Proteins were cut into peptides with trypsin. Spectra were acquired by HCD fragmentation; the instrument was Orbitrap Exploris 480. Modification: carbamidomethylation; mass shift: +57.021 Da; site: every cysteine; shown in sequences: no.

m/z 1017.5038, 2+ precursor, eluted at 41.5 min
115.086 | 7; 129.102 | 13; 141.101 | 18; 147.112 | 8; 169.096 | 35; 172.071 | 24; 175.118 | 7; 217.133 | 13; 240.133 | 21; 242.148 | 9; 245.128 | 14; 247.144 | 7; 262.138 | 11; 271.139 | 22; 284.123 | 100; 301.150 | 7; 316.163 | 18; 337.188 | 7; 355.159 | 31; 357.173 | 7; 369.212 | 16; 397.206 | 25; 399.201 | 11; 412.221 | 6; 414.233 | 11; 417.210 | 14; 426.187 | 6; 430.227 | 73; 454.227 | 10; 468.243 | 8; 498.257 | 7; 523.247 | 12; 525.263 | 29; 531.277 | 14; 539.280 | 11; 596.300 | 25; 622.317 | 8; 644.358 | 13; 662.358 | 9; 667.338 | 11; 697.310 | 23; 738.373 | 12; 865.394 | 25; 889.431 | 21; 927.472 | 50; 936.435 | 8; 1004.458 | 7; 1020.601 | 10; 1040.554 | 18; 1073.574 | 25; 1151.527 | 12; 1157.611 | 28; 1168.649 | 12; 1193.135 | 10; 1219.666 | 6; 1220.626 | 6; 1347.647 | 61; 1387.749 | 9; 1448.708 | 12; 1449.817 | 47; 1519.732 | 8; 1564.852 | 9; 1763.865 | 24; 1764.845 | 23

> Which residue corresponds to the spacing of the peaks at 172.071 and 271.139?
Subtraction gives 99.068, which matches the residue mass of valine (V) (99.068).

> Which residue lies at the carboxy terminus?
The residue is arginine (R).

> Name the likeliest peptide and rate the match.
1) NGVPFATPVFDGATEEQVR [0.99]

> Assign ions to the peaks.
b2 = 172.071; y1 = 175.118; b3 = 271.139; y8 = 889.431; y9 = 1004.458; y10 = 1151.527; y12 = 1347.647; y14 = 1519.732; y16 = 1763.865
Another precursor seems to contribute: AAPADLQAPAPAADVQDPALKLPADLTPADK (3+), giving y1 = 147.112; b3 = 240.133; y2 = 262.138; y4 = 430.227; y5 = 531.277; b6 = 539.280; y6 = 644.358; b7 = 667.338; b8 = 738.373; y9 = 927.472; y10 = 1040.554; y11 = 1168.649; y14 = 1449.817; y15 = 1564.852